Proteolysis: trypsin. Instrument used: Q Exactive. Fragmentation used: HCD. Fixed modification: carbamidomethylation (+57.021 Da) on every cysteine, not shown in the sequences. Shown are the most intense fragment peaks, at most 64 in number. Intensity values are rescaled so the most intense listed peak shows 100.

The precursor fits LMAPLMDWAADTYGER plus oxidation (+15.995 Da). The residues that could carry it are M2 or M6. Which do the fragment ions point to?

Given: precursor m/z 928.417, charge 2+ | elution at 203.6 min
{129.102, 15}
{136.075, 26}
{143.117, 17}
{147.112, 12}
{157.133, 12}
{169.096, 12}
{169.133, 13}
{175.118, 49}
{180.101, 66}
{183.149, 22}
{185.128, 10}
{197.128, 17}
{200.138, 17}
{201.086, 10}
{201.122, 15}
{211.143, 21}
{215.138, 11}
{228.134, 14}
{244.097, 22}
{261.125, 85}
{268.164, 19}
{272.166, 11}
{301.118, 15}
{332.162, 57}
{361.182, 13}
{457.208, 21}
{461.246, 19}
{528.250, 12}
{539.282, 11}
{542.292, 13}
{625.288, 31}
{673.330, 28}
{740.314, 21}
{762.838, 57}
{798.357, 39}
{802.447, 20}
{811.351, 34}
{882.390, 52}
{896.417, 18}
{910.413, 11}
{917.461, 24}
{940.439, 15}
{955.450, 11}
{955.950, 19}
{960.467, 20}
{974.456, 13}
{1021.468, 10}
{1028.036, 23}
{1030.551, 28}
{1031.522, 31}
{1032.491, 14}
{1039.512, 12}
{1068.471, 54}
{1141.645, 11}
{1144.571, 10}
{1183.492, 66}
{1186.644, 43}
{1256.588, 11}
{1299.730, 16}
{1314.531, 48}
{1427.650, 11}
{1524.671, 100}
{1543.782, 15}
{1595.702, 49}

Modification site M2, peptide LM[Oxidation]APLMDWAADTYGER. On the basis of b2 at 261.125, y13^2+ at 762.838 and y13 at 1524.671, the site that fits is M2, not M6.

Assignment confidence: 0.99
Fragment assignments:
136.075: immonium Y
169.096: int(AP)
175.118: y1
183.149: int(PL-CO)
197.128: b2-CH4SO
211.143: int(PL)
261.125: b2
268.164: b3-CH4SO
332.162: b3
361.182: y3
457.208: int(PLMD)
542.292: b5
625.288: y5
673.330: b6
740.314: y6
762.838: y13^2+
798.357: y14^2+
811.351: y7
882.390: y8
896.417: p-CH4SO^2+
974.456: b8
1068.471: y9
1183.492: y10
1314.531: y11
1524.671: y13
1595.702: y14